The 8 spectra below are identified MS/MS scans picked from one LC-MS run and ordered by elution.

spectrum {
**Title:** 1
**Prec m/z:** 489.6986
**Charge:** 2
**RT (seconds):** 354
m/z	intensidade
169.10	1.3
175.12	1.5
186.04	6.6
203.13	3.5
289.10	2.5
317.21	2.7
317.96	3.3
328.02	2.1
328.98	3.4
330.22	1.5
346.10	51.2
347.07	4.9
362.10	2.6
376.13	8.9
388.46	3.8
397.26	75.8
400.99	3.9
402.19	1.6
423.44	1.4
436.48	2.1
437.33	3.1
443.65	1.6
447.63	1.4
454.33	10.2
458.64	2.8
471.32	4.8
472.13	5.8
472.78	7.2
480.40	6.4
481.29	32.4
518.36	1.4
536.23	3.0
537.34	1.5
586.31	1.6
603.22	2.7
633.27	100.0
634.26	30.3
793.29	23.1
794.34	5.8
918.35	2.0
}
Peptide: ANC(+57.02)PC(+57.02)SNR (confidence 0.99)
Modifications: carbamidomethylation on C3 and carbamidomethylation on C5 | Monoisotopic mass: 977.3807 Da | Explained intensity: 77% | Bonds covered: 7 of 7 | Neutral mass: 977.383 Da
Fragment annotation:
mz,ion
169.10,b2-NH3
175.12,y1
186.04,b2
289.10,y2
317.21,y5(2+)
328.02,b3-H2O
328.98,b3-NH3
346.10,b3
376.13,y3
397.26,y6(2+)
454.33,y7(2+)
536.23,y4
603.22,b5
633.27,y5
634.26,y5 iso1
793.29,y6
794.34,y6 iso1

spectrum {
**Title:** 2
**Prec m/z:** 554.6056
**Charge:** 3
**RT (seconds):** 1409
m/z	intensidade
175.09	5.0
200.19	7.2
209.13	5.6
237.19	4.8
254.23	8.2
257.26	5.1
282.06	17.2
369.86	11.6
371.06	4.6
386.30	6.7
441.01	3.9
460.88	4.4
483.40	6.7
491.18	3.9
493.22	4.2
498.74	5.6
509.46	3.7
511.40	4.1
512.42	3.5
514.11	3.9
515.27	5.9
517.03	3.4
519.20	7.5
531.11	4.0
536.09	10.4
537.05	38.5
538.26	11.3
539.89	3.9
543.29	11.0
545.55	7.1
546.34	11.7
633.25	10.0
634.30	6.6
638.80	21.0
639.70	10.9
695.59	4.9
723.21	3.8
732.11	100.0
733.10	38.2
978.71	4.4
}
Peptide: AKWGIKANC(+57.02)PC(+57.02)SNR (confidence 0.90)
Modifications: carbamidomethylation on C9 and carbamidomethylation on C11 | Monoisotopic mass: 1660.7926 Da | Explained intensity: 40% | Bonds covered: 5 of 13 | Neutral mass: 1660.795 Da
Fragment annotation:
mz,ion
175.09,y1
200.19,b2
386.30,b3
515.27,b9(2+)
519.20,y4-NH3
536.09,y4
633.25,y5
638.80,y11(2+)
732.11,y12(2+)

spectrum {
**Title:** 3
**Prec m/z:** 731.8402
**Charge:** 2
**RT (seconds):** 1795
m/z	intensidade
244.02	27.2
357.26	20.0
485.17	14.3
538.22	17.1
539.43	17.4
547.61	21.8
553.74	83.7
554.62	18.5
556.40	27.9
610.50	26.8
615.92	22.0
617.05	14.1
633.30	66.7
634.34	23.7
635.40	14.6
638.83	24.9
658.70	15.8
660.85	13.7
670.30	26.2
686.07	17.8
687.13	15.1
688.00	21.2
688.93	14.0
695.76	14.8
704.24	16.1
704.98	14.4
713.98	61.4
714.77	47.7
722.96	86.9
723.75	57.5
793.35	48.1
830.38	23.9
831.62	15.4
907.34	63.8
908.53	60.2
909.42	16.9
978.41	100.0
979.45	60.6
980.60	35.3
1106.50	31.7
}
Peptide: WGIKANC(+57.02)PC(+57.02)SNR (confidence 0.99)
Modifications: carbamidomethylation on C7 and carbamidomethylation on C9 | Monoisotopic mass: 1461.6605 Da | Explained intensity: 59% | Bonds covered: 7 of 11 | Neutral mass: 1461.666 Da
Fragment annotation:
mz,ion
244.02,b2
357.26,b3
485.17,b4
539.43,b5-NH3
553.74,y9(2+)
556.40,b5
610.50,y10(2+)
633.30,y5
634.34,y5 iso1
638.83,y11(2+)
670.30,b6
722.96,precursor-H2O(2+)
793.35,y6
830.38,b7
907.34,y7
978.41,y8
979.45,y8 iso1
1106.50,y9

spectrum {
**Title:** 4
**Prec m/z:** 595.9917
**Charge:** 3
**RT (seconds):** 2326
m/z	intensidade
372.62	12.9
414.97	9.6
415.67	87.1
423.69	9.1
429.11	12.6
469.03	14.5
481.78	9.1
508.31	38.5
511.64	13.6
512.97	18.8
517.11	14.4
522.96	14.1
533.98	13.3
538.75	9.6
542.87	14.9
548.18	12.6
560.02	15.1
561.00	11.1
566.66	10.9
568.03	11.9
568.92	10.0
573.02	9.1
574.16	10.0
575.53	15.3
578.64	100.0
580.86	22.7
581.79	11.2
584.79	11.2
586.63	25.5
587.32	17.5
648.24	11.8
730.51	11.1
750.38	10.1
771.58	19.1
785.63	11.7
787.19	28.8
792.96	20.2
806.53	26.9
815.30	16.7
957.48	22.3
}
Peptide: SVREVAEADSVRQALR (confidence 0.90)
Modifications: none | Monoisotopic mass: 1784.9493 Da | Explained intensity: 28% | Bonds covered: 5 of 15 | Neutral mass: 1784.953 Da
Fragment annotation:
mz,ion
415.67,y7(2+)
508.31,y9(2+)
522.96,b10(2+)
573.02,y10(2+)
771.58,b7
806.53,b15(2+)
957.48,b9

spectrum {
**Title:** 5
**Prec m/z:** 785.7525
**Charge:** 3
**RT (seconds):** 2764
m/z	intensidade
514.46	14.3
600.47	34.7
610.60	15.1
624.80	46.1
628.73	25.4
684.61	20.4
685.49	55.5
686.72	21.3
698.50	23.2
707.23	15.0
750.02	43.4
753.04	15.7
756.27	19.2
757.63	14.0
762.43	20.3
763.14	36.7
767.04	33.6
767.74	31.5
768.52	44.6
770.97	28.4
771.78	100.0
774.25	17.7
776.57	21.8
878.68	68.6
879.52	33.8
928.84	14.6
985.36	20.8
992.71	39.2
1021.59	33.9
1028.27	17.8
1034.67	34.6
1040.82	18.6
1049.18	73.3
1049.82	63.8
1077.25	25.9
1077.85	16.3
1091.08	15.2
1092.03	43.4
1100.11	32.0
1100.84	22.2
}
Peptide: LQLETTERQRGGAEGELQALR (confidence 0.90)
Modifications: none | Monoisotopic mass: 2354.2302 Da | Explained intensity: 24% | Bonds covered: 6 of 20 | Neutral mass: 2354.236 Da
Fragment annotation:
mz,ion
600.47,y5
628.73,b10(2+)
685.49,b12(2+)
770.97,y14(2+)
776.57,b14-H2O(2+)
878.68,b16(2+)
1034.67,b19(2+)
1091.08,b20(2+)
1100.84,y11

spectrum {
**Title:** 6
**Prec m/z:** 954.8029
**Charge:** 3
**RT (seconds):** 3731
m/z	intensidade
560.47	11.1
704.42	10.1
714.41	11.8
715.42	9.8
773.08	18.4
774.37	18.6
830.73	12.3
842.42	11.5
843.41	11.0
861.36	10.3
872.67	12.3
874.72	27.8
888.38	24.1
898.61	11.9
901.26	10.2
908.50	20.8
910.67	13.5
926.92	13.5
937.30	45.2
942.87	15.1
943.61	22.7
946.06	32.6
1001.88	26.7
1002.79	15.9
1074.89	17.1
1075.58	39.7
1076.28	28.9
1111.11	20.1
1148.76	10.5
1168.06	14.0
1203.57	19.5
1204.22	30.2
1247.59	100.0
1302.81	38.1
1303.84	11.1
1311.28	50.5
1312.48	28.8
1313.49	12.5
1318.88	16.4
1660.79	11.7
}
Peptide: LQQSGEAFVQDDSC(+57.02)VNIVAQLPKC(+57.02)R (confidence 0.90)
Modifications: carbamidomethylation on C14 and carbamidomethylation on C24 | Monoisotopic mass: 2861.3800 Da | Explained intensity: 51% | Bonds covered: 10 of 24 | Neutral mass: 2861.387 Da
Fragment annotation:
mz,ion
560.47,y4
714.41,b7
773.08,y13(2+)
774.37,b14-H2O(2+)
830.73,y14(2+)
861.36,b8
872.67,y7
874.72,y23(3+)
888.38,y15(2+)
937.30,b17-H2O(2+)
946.06,b17(2+)
1001.88,y17(2+)
1074.89,y18(2+)
1203.57,b11 or y21(2+)
1247.59,y22(2+)
1311.28,y23(2+)

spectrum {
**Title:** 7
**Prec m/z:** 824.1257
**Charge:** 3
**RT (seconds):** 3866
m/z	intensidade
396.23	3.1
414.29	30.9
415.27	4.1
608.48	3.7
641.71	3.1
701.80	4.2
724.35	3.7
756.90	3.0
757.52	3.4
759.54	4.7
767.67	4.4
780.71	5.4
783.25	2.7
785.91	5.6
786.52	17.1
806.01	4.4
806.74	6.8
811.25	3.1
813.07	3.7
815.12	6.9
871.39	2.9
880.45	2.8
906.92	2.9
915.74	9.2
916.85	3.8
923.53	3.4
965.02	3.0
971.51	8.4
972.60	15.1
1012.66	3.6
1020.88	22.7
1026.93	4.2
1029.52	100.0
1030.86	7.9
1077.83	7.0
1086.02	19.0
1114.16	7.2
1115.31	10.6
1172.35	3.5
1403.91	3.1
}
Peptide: DGKLNLASRLPNYFVRPDLGPK (confidence 0.90)
Modifications: none | Monoisotopic mass: 2469.3492 Da | Explained intensity: 62% | Bonds covered: 5 of 21 | Neutral mass: 2469.355 Da
Fragment annotation:
mz,ion
414.29,y4
415.27,y4 iso1
608.48,y6-H2O
701.80,y12(2+)
786.52,b14-H2O(2+)
915.74,y16(2+)
971.51,b17(2+)
1020.88,b18-NH3(2+) or y18-NH3(2+)
1029.52,y18(2+) or b18(2+)
1086.02,y19(2+) or b19(2+)
1114.16,b20(2+)

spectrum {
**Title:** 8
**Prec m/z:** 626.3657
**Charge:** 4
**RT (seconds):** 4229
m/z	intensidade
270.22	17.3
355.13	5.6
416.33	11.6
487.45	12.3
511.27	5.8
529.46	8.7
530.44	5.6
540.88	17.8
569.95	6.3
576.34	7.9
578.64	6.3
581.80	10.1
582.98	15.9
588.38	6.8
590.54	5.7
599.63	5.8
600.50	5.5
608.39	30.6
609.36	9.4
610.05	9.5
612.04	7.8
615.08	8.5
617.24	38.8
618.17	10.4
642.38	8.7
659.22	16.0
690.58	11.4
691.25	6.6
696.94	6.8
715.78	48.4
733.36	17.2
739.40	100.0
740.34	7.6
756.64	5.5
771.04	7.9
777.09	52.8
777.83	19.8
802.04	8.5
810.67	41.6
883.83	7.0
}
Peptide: SSIAGLLLKPTNEKLSVYTALQR (confidence 0.99)
Modifications: none | Monoisotopic mass: 2501.4217 Da | Explained intensity: 58% | Bonds covered: 7 of 22 | Neutral mass: 2501.434 Da
Fragment annotation:
mz,ion
270.22,b3-H2O
416.33,y3 or b5
487.45,y4
529.46,b6
540.88,y14(3+)
588.38,y5
642.38,b7
659.22,y17(3+)
715.78,y19(3+)
733.36,y6-H2O or y20-H2O(3+)
739.40,y20(3+)
777.09,y21(3+) or b22(3+)
810.67,y14(2+)
883.83,b9

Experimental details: Sample origin: Mus musculus. Experimental condition: strain: 3T3-L1; material: pre-adipocyte cells; treatment: bait: FLAG-tagged human JMJD1A; extract: tandem affinity purification (anti-FLAG then anti-JMJD1A). Enzyme used for proteolysis: trypsin. Acquired on LTQ Orbitrap Elite. Low-resolution MS/MS; allow 0.5 m/z on fragment masses.